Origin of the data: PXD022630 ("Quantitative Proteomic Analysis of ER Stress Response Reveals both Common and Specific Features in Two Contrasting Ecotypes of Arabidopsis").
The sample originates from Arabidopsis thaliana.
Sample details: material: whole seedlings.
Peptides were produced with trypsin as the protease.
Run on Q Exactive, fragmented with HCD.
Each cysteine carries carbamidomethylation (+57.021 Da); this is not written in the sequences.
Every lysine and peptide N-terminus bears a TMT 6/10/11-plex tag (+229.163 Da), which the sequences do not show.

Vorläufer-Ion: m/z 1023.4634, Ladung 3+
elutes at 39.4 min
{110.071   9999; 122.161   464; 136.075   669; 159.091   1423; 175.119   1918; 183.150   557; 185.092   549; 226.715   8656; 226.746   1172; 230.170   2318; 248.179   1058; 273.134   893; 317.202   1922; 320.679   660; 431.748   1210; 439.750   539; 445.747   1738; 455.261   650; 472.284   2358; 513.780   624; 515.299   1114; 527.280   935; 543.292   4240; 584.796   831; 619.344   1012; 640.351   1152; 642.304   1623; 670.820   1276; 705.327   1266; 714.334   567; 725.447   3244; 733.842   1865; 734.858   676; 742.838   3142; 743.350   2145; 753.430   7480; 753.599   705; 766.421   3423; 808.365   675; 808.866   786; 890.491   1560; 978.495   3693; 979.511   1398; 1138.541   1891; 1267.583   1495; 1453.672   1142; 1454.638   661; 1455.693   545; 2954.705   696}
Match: SPEPLHYDDGSGMWECPDFFPVTR
ID confidence: 99%
Runners-up: n/a
Chemical formula: C135[13C]4H195N32[15N]O42S2
Error: +0.0 ppm
Matched intensity: 78%
Order not fixed by the main ion series: P2-E3, P17-D18, P21-T23
Explained peaks:
{110.071   9999 immonium H; 122.161   464 ?; 136.075   669 immonium Y; 159.091   1423 immonium W; 175.119   1918 y1; 183.150   557 ?; 185.092   549 ?; 226.715   8656 ?; 226.746   1172 ?; 230.170   2318 intact tag; 248.179   1058 ?; 273.134   893 ?; 317.202   1922 b1; 320.679   660 ?; 431.748   1210 ?; 439.750   539 ?; 445.747   1738 b6 2+; 455.261   650 y4-NH3; 472.284   2358 y4; 513.780   624 ?; 515.299   1114 a3; 527.280   935 b7 2+; 543.292   4240 b3; 584.796   831 b8 2+; 619.344   1012 y5; 640.351   1152 b4; 642.304   1623 b9 2+; 670.820   1276 b10 2+; 705.327   1266 b11-H2O 2+; 714.334   567 b11 2+; 725.447   3244 a5; 733.842   1865 b12-H2O 2+; 734.858   676 ?; 742.838   3142 b12 2+; 743.350   2145 b12 2+ isotope; 753.430   7480 b5; 753.599   705 ?; 766.421   3423 y6; 808.365   675 b13 2+; 808.866   786 b13 2+ isotope; 890.491   1560 b6; 978.495   3693 y8; 979.511   1398 y8 isotope; 1138.541   1891 y9; 1267.583   1495 y10; 1453.672   1142 y11; 1454.638   661 ?; 1455.693   545 ?; 2954.705   696 ?}